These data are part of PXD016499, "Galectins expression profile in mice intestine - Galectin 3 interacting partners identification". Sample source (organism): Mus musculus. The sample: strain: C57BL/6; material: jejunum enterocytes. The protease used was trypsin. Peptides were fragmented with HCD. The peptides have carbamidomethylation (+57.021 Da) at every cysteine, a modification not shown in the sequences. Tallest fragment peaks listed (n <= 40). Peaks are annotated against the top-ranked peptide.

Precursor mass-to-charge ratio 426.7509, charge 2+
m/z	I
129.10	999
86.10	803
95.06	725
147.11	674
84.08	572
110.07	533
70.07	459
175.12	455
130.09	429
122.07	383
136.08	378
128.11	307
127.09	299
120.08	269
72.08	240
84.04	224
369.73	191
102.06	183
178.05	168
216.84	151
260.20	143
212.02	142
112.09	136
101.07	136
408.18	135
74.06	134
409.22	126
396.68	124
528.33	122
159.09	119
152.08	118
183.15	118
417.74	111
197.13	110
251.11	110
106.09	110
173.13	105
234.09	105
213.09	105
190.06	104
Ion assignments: {"immonium T": 74.06, "immonium K-17": 84.08, "immonium L/I": 86.10, "immonium H": 110.07, "y1-18": 129.10, "y1-17": 130.09, "y1": 147.11, "b2": 251.11, "y2": 260.20, "internal HLGT": 409.22, "prec-18^2+": 417.74}
Candidates, best first:
1) (ac)-AHLGTALK (very low)